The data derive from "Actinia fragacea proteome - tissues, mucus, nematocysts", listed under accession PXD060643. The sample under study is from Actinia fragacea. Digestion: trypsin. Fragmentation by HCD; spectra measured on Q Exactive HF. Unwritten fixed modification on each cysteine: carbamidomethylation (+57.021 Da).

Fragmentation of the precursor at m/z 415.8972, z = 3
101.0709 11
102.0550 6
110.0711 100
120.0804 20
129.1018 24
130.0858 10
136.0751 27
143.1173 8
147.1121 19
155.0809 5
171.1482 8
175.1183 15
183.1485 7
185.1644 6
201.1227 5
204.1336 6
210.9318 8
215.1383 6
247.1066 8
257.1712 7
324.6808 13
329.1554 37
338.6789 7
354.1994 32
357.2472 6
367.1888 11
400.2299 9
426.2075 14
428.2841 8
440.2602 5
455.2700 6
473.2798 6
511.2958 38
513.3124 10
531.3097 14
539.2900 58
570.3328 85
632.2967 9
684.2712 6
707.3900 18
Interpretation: GRDPLHGIQRP (confidence 99%)
Mods: none | Theoretical neutral mass: 1244.6738 Da | Precursor mass error: -3.2 ppm | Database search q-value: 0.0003 | Protein match: Uncharacterized protein LOC116296656 (LOC116296656, A0A6P8I6C6) | Position in protein: 82-92 | Order not shown by the fragments: G1-D3, Q9-P11
Interpreted peaks: Imm-Q 101.0709; Imm-H 110.0711; b3 329.1554; b6(2+) 338.6789; y6(2+) 354.1994; b7(2+) 367.1888; y3 400.2299; b4 426.2075; int. GIQR 455.2700; a5 511.2958; y4 513.3124; b5 539.2900; y5 570.3328; y6 707.3900